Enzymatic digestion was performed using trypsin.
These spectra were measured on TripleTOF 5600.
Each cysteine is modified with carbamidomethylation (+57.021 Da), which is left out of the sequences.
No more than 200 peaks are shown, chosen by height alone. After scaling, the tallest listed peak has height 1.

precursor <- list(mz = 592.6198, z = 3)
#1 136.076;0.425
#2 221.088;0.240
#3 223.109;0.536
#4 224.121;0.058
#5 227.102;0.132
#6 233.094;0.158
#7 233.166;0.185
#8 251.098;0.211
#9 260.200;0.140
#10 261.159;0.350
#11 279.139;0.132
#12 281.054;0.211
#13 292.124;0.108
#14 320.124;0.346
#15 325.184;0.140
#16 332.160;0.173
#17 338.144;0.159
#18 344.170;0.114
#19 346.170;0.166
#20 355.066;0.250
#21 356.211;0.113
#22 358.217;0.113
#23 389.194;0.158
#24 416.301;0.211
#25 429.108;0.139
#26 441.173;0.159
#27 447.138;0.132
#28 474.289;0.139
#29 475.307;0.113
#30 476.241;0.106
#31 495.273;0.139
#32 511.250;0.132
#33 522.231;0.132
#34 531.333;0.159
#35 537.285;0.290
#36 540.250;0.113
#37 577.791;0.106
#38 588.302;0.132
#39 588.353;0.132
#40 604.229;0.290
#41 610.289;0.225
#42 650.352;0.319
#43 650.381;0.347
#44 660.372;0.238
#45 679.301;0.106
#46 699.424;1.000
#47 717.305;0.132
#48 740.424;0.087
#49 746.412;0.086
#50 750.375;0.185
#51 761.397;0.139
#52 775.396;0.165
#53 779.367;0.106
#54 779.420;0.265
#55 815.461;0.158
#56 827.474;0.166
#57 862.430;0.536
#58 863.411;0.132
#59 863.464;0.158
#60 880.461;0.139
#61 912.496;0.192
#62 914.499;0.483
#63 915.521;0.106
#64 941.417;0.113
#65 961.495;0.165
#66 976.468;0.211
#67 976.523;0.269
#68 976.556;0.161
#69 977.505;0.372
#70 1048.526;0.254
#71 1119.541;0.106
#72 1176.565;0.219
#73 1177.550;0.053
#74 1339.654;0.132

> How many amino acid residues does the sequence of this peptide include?
Peptide length = 16 residues.

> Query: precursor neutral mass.
M = (m/z − 1.00728) × 3 = 1774.838 Da.

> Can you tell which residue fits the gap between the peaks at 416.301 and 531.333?
With a residue mass of 115.027, aspartate (D) matches the gap of 115.032.

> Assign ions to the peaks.
416.301,y3 +LKR
531.333,y4 +D
660.372,y5 +E
775.396,y6 +D
862.430,y7 +S
961.495,y8 +V
1048.526,y9 +S
1339.654,y12 +YGA
233.094,b2-H2O
320.124,b3-H2O
223.109,a2
447.138,int(SDED)
136.076,imm(Y)

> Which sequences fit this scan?
#1 YSSVYGASVSDEDLKR, probability 0.99

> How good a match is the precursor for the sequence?
The calculated m/z comes out at 592.6197, for an error of +0.1 ppm.

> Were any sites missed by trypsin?
1 (after K15).

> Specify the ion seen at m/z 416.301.
The signal at m/z 416.301 is annotated y3: the last 3 residues (LKR), charge 1+.

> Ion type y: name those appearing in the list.
y3, y4, y5, y6, y7, y8, y9 and y12.